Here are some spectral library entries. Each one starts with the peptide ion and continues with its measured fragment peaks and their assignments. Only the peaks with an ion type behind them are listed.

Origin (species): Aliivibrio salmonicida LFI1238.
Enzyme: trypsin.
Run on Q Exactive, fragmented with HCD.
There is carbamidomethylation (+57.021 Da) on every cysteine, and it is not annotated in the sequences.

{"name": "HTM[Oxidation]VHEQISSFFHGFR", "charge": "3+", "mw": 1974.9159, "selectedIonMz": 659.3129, "ions": [[175.119, 287, "y1"], [195.088, 136, "int(HG)"], [201.123, 131, "int(IS)"], [239.114, 262, "b2"], [258.638, 166, "y4 2+"], [302.636, 106, "b5-H2O 2+"], [311.642, 213, "b5 2+"], [367.158, 112, "b6-H2O 2+"], [376.163, 313, "b6 2+"], [379.209, 302, "y3"], [431.187, 328, "b7-H2O 2+"], [440.192, 661, "b7 2+"], [485.217, 148, "b4"], [496.735, 129, "b8 2+"], [516.268, 349, "y4"], [622.277, 125, "b5"], [653.309, 131, "precursor-H2O 3+"], [663.336, 329, "y5"], [751.319, 140, "b6"], [810.406, 231, "y6"], [897.435, 442, "y7"], [984.468, 1000, "y8"], [1097.554, 384, "y9"], [1225.611, 190, "y10"], [1354.650, 110, "y11"]]}
Probability correct: 99%

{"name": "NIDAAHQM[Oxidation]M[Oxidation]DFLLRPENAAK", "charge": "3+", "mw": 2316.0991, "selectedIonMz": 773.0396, "ions": [[200.139, 1000, "a2"], [209.103, 77, "int(AH)"], [211.108, 58, "b2-NH3"], [218.150, 145, "y2"], [228.134, 312, "b2"], [266.124, 101, "int(HQ)"], [289.187, 44, "y3"], [326.134, 59, "b3-NH3"], [341.145, 42, "int(PEN)"], [343.161, 216, "b3"], [395.167, 71, "int(DAAH)"], [403.229, 72, "y4"], [414.198, 100, "b4"], [485.235, 53, "b5"], [523.225, 59, "int(M[Oxidation]DFL)"], [579.835, 213, "y10 2+"], [594.299, 60, "a6"], [622.294, 95, "b6"], [629.325, 134, "y6"], [750.351, 59, "b7"], [751.706, 171, "precursor-CH4SO 3+"], [785.426, 84, "y7"], [884.943, 148, "y15-CH4SO 2+"], [898.509, 85, "y8"], [916.941, 81, "y15 2+"], [920.462, 66, "y16-CH4SO 2+"], [952.457, 42, "y16 2+"], [1011.594, 53, "y9"], [1013.491, 155, "y18-CH4SO 2+"], [1045.494, 71, "y18 2+"], [1050.484, 40, "b18 2+"], [1095.448, 39, "b10-CH4SO"], [1158.662, 84, "y10"], [1503.761, 38, "y13-CH4SO"]]}
Probability correct: 99%

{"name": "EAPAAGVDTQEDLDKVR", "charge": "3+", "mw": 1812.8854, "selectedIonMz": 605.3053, "ions": [[129.066, 307, "int(AG)"], [141.102, 980, "int(AP-CO)"], [169.097, 1000, "int(AP)"], [173.092, 635, "a2"], [175.119, 651, "y1"], [183.076, 252, "b2-H2O"], [200.103, 181, "int(AAG)"], [201.087, 238, "b2"], [217.082, 180, "int(DT)"], [230.113, 186, "int(TQ)"], [240.134, 504, "int(APA)"], [258.109, 212, "int(QE)"], [274.187, 234, "y2"], [280.129, 690, "b3-H2O"], [297.155, 364, "int(PAAG)"], [343.161, 183, "int(AGVD)"], [351.166, 441, "b4-H2O"], [396.224, 223, "int(PAAGV)"], [402.282, 616, "y3"], [493.252, 203, "y8-NH3 2+"], [511.252, 302, "int(PAAGVD)"], [517.309, 373, "y4"], [538.609, 432, "y15 3+"], [552.288, 413, "y9 2+"], [609.801, 332, "y10 2+"], [630.393, 416, "y5"], [687.846, 566, "y12 2+"], [723.365, 786, "y13 2+"], [745.419, 517, "y6"], [758.883, 495, "y14 2+"], [807.409, 196, "y15 2+"], [874.463, 698, "y7"], [985.501, 170, "y8-NH3"], [1002.523, 290, "y8"], [1103.570, 344, "y9"], [1218.597, 441, "y10"]]}
Probability correct: 99%

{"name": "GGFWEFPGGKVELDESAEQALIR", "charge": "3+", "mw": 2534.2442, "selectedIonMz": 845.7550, "ions": [[175.119, 534, "y1"], [185.128, 234, "int(AL)"], [186.124, 180, "int(GK)"], [200.103, 168, "int(QA)"], [201.123, 134, "int(VE-CO)"], [212.103, 163, "int(PGG)"], [229.118, 141, "int(VE)"], [258.108, 158, "int(EQ)"], [262.118, 186, "b3"], [288.203, 294, "y2"], [306.160, 125, "int(FW-CO)"], [316.129, 430, "int(WE)"], [334.156, 183, "int(FW)"], [340.198, 742, "int(PGGK)"], [401.287, 250, "y3"], [420.202, 185, "a4"], [439.266, 246, "int(PGGKV)"], [448.198, 212, "b4"], [463.195, 135, "int(FWE)"], [472.324, 255, "y4"], [559.229, 132, "b5-H2O"], [568.308, 287, "int(PGGKVE)"], [577.240, 283, "b5"], [600.383, 446, "y5"], [696.311, 130, "a6"], [724.309, 190, "b6"], [729.424, 449, "y6"], [800.463, 429, "y7"], [887.495, 674, "y8"], [897.473, 116, "y17-H2O 2+"], [906.477, 1000, "y17 2+"], [980.012, 472, "y18 2+"], [1016.536, 519, "y9"], [1131.562, 663, "y10"], [1244.649, 464, "y11"], [1373.691, 541, "y12"], [1472.758, 455, "y13"]]}
Probability correct: 99%